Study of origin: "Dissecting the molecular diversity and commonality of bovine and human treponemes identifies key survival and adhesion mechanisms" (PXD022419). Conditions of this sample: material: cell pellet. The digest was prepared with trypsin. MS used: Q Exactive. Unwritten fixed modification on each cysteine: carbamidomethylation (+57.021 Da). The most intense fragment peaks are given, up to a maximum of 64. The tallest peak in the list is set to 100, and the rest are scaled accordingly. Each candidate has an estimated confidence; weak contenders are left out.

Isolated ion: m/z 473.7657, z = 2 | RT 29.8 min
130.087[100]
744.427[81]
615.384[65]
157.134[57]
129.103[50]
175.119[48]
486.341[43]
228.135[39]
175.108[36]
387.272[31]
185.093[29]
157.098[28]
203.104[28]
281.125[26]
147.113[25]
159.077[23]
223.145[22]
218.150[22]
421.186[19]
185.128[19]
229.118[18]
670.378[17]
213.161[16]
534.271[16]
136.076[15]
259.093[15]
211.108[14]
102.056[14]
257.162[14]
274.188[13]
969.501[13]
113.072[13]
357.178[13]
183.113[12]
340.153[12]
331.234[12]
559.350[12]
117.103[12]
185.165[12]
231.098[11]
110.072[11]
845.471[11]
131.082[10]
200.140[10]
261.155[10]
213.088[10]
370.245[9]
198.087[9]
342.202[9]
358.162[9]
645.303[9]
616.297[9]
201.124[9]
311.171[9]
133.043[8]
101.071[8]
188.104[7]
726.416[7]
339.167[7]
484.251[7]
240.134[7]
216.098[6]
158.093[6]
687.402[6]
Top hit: TTEEVLVR [99%]
PTMs: none; Molecular formula: C40H71N11O15; Theoretical neutral mass: 945.5131 Da; Share of listed intensity explained: 37%; Measured neutral mass: 945.517 Da; Order not fixed by the main ion series: none
Fragment annotation: 175.119 [y(1)]; 274.188 [y(2)]; 387.272 [y(3)]; 486.341 [y(4)]; 615.384 [y(5)]; 744.427 [y(6)]; 845.471 [y(7)]; 203.104 [b(2)]; 158.093 [y(1)-NH3]; 257.162 [y(2)-NH3]; 370.245 [y(3)-NH3]; 726.416 [y(6)-H2O]; 185.093 [b(2)-H2O]; 175.108 [a(2)]; 340.153 [internal EEV-H2O]; 342.202 [internal EVL]; 358.162 [internal EEV]; 102.056 [immonium E]